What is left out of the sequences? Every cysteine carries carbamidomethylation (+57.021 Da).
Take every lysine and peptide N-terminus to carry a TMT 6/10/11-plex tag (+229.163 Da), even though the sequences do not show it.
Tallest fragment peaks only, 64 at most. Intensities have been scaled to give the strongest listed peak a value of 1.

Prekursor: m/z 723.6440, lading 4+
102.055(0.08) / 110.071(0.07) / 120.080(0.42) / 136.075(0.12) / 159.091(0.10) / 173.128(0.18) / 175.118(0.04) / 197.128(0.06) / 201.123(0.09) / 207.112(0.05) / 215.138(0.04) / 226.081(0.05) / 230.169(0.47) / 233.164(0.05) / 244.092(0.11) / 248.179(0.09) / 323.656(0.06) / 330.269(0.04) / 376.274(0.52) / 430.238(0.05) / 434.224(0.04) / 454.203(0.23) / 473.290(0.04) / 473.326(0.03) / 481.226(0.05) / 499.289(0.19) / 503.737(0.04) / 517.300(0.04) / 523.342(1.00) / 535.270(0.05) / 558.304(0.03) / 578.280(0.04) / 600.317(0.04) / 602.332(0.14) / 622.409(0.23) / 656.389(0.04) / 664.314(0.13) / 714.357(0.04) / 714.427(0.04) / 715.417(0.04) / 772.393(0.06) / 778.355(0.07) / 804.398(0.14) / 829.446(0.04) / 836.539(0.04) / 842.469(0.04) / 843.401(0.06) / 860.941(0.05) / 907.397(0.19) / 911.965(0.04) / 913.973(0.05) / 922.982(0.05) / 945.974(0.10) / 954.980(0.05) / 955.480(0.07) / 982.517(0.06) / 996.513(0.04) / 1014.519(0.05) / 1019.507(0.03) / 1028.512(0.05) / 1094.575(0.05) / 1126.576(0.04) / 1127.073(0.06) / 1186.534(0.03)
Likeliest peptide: GM(ox)TENEVEDKLTSFITVFK
Chance of being right: 99%
Monoisotopic mass: 2890.5606 Da | Precursor mass error: -4.8 ppm | Explained intensity: 72% | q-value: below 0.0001 | Organism: Mus musculus | Precursor neutral mass: 2890.547 Da | Order not shown by the fragments: G1-M2, V7-K10, T12-S13, I15-T16
Annotation: 102.055 imm. E, 120.080 imm. F, 173.128 TV-28 internal, 197.128 LT-18 internal, 201.123 TV internal, 215.138 LT internal, 226.081 EN-18 internal, 230.169 intact tag, 244.092 EN internal, 376.274 y1, 434.224 b2, 473.290 DK internal, 523.342 y2, 535.270 b3, 600.317 b4-64, 602.332 EDK internal, 622.409 y3, 664.314 b4, 714.357 b5-64, 715.417 EDKL internal, 778.355 b5, 804.398 b10^2+, 836.539 y5, 843.401 b6-64, 860.941 b11^2+, 907.397 b6, 945.974 b13-18^2+, 954.980 b13^2+, 955.480 b13^2+ isotope, 1019.507 b14-18^2+, 1028.512 b14^2+, 1126.576 b16-18^2+, 1127.073 b16-17^2+, 1186.534 b9-64

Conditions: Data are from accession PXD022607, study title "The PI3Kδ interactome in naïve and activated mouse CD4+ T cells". Organism: Mus musculus. Sample details: material: CD4+ T cell blasts; extract: streptavidin affinity purification; mixed: p110δ-AviTag vs control pull-down, unstimulated vs TCR-stimulated. Peptides were generated by digestion with trypsin. MS2 spectra: HCD, acquired on Q Exactive Plus.